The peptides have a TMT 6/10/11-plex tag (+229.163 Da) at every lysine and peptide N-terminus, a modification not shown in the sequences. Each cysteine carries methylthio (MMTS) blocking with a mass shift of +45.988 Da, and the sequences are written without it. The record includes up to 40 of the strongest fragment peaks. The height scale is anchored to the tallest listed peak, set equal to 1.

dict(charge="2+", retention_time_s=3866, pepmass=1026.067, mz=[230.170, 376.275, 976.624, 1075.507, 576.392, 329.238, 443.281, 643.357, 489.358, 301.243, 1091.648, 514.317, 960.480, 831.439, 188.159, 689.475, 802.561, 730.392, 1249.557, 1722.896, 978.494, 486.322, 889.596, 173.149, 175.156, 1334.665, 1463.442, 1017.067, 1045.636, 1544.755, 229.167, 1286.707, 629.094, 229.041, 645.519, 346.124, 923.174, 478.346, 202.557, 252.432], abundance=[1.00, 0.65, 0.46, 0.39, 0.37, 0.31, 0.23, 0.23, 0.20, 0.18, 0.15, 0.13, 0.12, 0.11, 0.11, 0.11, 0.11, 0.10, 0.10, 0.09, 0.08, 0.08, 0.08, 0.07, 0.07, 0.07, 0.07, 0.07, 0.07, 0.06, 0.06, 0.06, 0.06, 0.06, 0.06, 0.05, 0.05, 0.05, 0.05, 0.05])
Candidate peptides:
1. VNAESTEN[+0.9840]SSLLSIK (confidence 99%)
Modifications: deamidation on N8 | Calculated mass: 2050.1200 Da | Matched intensity: 82% | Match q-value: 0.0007 | Source protein: Titin (Q28733) | Species: Oryctolagus cuniculus | Observed mass: 2050.119 Da | Order not shown by the fragments: none
Annotation: 376.275 (y1) | 489.358 (y2) | 576.392 (y3) | 689.475 (y4) | 802.561 (y5) | 889.596 (y6) | 976.624 (y7) | 1091.648 (y8) | 1722.896 (y14) | 329.238 (b1) | 443.281 (b2) | 514.317 (b3) | 643.357 (b4) | 730.392 (b5) | 831.439 (b6) | 960.480 (b7) | 1075.507 (b8) | 1544.755 (b13-H2O) | 301.243 (a1) | 486.322 (a3) | 1017.067 (p-H2O++) | 346.124 (TEN[+0.9840] internal) | 230.170 (intact tag)

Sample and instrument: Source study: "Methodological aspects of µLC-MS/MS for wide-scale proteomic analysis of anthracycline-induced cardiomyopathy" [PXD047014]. Sample organism: Oryctolagus cuniculus. Sample details: strain: New Zealand White; material: left ventricular myocardium; tmt channels: daunorubicin-treated and saline control, 3 animals each. The proteins underwent trypsin digestion. The fragmentation method was HCD, and the measurements were made on Q Exactive.